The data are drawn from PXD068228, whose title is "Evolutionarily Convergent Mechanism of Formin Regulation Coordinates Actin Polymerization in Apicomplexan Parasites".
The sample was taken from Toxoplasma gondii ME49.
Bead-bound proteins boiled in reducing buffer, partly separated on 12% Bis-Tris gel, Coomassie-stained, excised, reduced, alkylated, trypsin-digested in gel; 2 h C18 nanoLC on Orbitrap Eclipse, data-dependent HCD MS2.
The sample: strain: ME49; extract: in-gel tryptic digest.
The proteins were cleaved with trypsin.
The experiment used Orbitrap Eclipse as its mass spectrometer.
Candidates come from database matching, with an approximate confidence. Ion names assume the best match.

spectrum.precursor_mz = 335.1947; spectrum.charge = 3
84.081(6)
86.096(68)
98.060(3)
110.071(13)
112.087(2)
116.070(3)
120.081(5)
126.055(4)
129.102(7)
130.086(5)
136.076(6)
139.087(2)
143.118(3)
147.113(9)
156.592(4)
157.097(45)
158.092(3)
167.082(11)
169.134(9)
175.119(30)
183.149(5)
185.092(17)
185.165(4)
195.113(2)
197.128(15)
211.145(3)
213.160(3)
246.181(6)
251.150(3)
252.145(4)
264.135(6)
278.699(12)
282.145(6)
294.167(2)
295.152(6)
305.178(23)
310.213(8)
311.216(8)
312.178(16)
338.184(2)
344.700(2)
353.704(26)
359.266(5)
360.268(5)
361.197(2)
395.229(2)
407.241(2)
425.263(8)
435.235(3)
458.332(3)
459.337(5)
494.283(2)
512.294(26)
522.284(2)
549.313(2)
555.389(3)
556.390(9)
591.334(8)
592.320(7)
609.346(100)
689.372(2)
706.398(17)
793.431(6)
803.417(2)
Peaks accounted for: 86.096 -> imm. L/I; 110.071 -> imm. H; 112.087 -> imm. R-NH3; 156.592 -> y2++; 157.097 -> PS-CO internal; 158.092 -> y1-NH3; 167.082 -> PS-H2O internal; 175.119 -> y1; 183.149 -> a2; 185.092 -> PS internal; 195.113 -> PP internal; 211.145 -> b2; 251.150 -> LH internal; 264.135 -> PSP-H2O internal; 282.145 -> PSP internal; 294.167 -> y2-H2O; 295.152 -> y2-NH3; 305.178 -> y5++; 312.178 -> y2; 338.184 -> SLH internal; 344.700 -> y6-H2O++; 353.704 -> y6++; 395.229 -> b4; 425.263 -> y3; 435.235 -> PSLH internal; 494.283 -> y4-H2O; 512.294 -> y4; 591.334 -> y5-H2O; 592.320 -> y5-NH3; 609.346 -> y5; 689.372 -> y6-NH3; 706.398 -> y6; 793.431 -> y7
Assignment: LPSPPSLHR
Confidence: high
Modifications: none
Calculated mass: 1002.5611 Da
Precursor error: +1.2 ppm
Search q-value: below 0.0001
Observed mass: 1002.562 Da